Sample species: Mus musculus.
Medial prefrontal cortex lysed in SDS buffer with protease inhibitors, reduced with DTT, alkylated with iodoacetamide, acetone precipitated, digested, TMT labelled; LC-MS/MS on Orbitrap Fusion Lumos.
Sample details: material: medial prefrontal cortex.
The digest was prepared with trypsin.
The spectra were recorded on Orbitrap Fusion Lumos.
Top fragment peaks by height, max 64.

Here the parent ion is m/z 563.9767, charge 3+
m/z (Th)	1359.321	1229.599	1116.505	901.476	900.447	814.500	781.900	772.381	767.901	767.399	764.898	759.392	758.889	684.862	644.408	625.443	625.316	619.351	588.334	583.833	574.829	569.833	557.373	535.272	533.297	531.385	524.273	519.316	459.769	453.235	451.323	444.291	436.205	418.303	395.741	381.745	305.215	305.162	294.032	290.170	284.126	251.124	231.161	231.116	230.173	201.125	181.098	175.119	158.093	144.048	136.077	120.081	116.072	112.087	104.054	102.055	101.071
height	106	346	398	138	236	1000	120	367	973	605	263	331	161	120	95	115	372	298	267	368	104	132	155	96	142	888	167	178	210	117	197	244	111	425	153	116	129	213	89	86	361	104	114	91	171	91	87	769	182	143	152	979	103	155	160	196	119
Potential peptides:
1) (tmtpro)-RISEQFTAMFR	0.99
Theoretical neutral mass: 1688.8993 Da
Explained intensity: 47%
Precursor neutral mass: 1688.908 Da
Peak identities: 101.071 = imm Q | 102.055 = imm E | 104.054 = imm M | 112.087 = imm R-NH3 | 120.081 = imm F | 158.093 = y1-NH3+ | 175.119 = y1+ | 201.125 = int IS | 231.161 = b1++ | 305.162 = y2-NH3+ | 305.215 = whole tag | 395.741 = b4++ | 436.205 = y3-NH3+ | 453.235 = y3+ | 459.769 = b5++ | 524.273 = y4+ | 533.297 = b6++ | 557.373 = b2-NH3+ | 574.829 = b7-H2O++ | 583.833 = b7++ | 619.351 = b8++ | 625.316 = y5+ | 644.408 = b3-NH3+ | 684.862 = b9++ | 772.381 = y6+ | 900.447 = y7+ | 1116.505 = y9+ | 1229.599 = y10+